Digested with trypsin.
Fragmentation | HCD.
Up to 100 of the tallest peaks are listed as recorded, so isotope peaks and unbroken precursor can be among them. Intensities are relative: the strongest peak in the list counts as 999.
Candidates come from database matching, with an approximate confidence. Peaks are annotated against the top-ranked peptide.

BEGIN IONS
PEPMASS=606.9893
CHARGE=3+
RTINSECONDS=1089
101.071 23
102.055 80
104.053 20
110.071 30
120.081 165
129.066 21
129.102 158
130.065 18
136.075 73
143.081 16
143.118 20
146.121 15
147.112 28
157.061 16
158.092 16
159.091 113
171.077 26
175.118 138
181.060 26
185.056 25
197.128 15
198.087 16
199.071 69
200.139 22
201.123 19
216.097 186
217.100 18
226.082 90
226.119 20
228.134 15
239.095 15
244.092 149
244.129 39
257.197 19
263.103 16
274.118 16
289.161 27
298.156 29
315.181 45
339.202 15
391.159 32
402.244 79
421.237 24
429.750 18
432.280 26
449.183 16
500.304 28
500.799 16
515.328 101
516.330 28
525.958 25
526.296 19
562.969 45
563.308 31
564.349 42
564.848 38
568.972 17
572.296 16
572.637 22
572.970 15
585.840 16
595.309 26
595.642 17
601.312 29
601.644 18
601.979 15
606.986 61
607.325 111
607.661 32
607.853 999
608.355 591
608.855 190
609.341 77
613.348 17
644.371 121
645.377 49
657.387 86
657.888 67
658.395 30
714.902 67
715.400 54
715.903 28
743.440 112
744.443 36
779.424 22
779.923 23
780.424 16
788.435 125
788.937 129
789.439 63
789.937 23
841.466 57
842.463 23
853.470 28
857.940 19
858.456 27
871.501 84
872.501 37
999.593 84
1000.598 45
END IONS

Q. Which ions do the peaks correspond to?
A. 216.097 a2, 120.081 Imm-F, 244.092 b2, 175.118 y1, 788.937 y12++ M+1, 788.435 y12++, 644.371 y5, 159.091 Imm-W, 743.440 y6, 607.325 parent+++ M+1, 515.328 y4, 226.082 b2-H2O, 657.387 y10++, 999.593 y8, 871.501 y7, 102.055 Imm-E, 402.244 y3, 657.888 y10++ M+1, 714.902 y11++, 789.439 y12++ M+2, 606.986 parent+++, 715.400 y11++ M+1, 645.377 y5 M+1, 315.181 int(WK), 1000.598 y8 M+1, 564.349 y9++, 564.848 y9++ M+1, 872.501 y7 M+1, 744.443 y6 M+1, 391.159 b3, 607.661 parent+++ M+2, 658.395 y10++ M+2, 601.312 parent-NH3+++, 500.304 y8++, 516.330 y4 M+1, 715.903 y11++ M+2, 289.161 y2, 525.958 y12+++, 789.937 y12++ M+3, 779.923 y12-NH3++, 101.071 Imm-Q, 200.139 int(QV-CO), 779.424 y12-H2O++, 257.197 int(KK), 526.296 y12+++ M+1, 217.100 a2 M+1, 601.644 parent-NH3+++ M+1, 568.972 y13+++, 449.183 int(FDW), 158.092 y1-NH3, 263.103 int(FD), 780.424 y12-NH3++ M+1, 228.134 int(QV), 601.979 parent-NH3+++ M+2

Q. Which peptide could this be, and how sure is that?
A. NEFDWKKQVEILNR - almost certain, 99%